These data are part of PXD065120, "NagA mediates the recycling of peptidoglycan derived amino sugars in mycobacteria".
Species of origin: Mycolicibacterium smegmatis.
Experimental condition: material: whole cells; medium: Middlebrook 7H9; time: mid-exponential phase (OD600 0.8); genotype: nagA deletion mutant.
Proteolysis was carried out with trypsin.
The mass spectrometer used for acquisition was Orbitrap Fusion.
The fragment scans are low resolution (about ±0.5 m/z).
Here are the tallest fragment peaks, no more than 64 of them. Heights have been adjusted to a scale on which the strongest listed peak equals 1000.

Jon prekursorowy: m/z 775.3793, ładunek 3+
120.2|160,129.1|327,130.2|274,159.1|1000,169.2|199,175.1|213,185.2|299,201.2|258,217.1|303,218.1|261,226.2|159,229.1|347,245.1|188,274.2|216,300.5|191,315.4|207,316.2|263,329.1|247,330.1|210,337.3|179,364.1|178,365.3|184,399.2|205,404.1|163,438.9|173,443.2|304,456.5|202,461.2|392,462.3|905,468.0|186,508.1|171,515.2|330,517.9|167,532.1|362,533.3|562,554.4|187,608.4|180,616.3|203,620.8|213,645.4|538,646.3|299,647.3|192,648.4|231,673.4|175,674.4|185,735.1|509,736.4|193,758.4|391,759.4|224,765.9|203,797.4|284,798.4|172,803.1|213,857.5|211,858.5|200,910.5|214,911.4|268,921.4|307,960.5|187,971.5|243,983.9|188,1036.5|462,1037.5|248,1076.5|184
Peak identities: y2 218.1, y3 365.3, y4 462.3, y5 533.3, y6 648.4, y8 921.4, y8++ 461.2, y9 1036.5, b2 201.2, b4 515.2, b5 616.3, b9 1076.5, y1-H2O 129.1, y12-H2O++ 673.4, b17-H2O++ 971.5, Imm-W 159.1, y9 isotope 1037.5
Proposed sequence: LSWQTPFTDVLDWSDAPFAK
Confidence: 99%
Modifications: none
Chemical formula: C110H154N24O32
Calculated mass: 2323.1161 Da
Precursor error: -0.0 ppm
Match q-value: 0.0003
Neutral mass: 2323.116 Da
Order not shown by the fragments: L1-S2, W3-Q4, P6-D9, V10-L11, W13-S14, A19-K20